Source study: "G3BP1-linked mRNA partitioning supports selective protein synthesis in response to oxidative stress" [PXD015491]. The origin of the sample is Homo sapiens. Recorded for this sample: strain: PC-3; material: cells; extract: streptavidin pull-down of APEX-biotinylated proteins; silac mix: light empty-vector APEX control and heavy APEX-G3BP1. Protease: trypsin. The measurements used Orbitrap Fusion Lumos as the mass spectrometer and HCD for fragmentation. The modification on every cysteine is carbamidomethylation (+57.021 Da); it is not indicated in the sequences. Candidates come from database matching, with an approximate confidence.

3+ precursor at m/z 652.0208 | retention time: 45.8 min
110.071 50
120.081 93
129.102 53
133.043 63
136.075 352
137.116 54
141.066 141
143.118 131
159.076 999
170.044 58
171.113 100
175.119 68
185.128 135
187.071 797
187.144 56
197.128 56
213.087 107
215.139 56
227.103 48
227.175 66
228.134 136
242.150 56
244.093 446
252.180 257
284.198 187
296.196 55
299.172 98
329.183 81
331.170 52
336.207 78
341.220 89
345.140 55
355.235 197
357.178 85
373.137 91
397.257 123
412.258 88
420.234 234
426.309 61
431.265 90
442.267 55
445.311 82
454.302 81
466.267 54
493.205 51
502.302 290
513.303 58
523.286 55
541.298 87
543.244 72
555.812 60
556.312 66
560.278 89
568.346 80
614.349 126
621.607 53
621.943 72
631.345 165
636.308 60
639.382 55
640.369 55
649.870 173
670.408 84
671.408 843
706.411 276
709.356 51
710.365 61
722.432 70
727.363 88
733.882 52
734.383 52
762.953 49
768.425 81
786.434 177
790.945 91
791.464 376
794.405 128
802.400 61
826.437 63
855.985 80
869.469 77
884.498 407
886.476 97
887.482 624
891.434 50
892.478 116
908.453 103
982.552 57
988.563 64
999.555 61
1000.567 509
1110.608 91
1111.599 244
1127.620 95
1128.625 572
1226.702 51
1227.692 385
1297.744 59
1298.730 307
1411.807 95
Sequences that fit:
1. DAGEGLLAVQITDPEGK(+8)PK(+8) (prob. 0.99)
Modifications: a heavy SILAC label on K17 and a heavy SILAC label on K19; Chemical formula: C72[13C]12H140N18[15N]4O30; Calculated monoisotopic mass: 1953.0390 Da; Error: +0.8 ppm; Protein: Filamin-A (FLNA, P21333)
Identified fragments: {"137.116": "y1-H2O", "143.118": "internal GL-CO", "159.076": "a2", "171.113": "internal GL", "185.128": "internal LA", "187.071": "b2", "187.144": "internal IT-CO", "197.128": "internal IT-H2O", "213.087": "internal DP", "215.139": "internal IT", "227.103": "internal PE", "227.175": "internal LL", "228.134": "internal VQ", "242.150": "internal QI", "244.093": "b3", "252.180": "y2", "284.198": "internal GLL", "299.172": "internal AVQ", "336.207": "y6^2", "341.220": "internal VQI", "345.140": "a4", "355.235": "internal GLLA", "357.178": "internal GEGL", "373.137": "b4", "412.258": "internal LAVQ", "420.234": "internal PEGK(+8)", "442.267": "internal VQIT", "445.311": "y4", "543.244": "b6", "555.812": "y10-H2O^2", "556.312": "y10-H2O^2 iso1", "614.349": "y11^2", "649.870": "y12^2", "671.408": "y6", "706.411": "y13^2", "709.356": "b8-H2O", "727.363": "b8", "762.953": "y14^2", "768.425": "y7-H2O", "786.434": "y7", "791.464": "y15^2", "826.437": "b9", "855.985": "y16^2", "869.469": "y8-H2O", "884.498": "y17^2", "887.482": "y8", "982.552": "y9-H2O", "1000.567": "y9", "1110.608": "y10-H2O", "1111.599": "y10-NH3", "1128.625": "y10", "1227.692": "y11", "1298.730": "y12", "1411.807": "y13"}